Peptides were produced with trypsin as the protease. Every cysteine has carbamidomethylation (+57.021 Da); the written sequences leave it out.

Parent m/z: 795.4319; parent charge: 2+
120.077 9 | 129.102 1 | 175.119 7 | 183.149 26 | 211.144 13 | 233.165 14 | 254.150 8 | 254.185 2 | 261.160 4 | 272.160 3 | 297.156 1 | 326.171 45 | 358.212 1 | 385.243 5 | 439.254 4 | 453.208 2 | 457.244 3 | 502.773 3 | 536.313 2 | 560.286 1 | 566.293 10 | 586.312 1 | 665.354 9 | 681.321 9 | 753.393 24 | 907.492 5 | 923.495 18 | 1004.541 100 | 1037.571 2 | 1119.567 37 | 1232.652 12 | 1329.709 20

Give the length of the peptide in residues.
Peptide length = 13 residues.

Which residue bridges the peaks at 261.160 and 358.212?
The gap equals 97.052 and corresponds to proline (P), which has a residue mass of 97.053.

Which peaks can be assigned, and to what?
y1+ 175.119, y3+ 453.208, y4+ 566.293, y5+ 681.321, y7+ 907.492, y8+ 1004.541, y8++ 502.773, y9+ 1119.567, y9++ 560.286, y10+ 1232.652, y11+ 1329.709, y11++ 665.354, b2+ 261.160, b3+ 358.212, a2+ 233.165, int(LP-CO) 183.149, int(LP) 211.144, int(PLD) 326.171, int(LPLD) 439.254

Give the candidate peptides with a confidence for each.
FLPLDPILDIYDR
Confidence in the match: firm, 99%

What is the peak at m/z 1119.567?
m/z: 1119.567 | Ion: y9+ | Description: the last 9 residues (DPILDIYDR), charge 1+

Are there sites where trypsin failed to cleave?
No missed cleavages.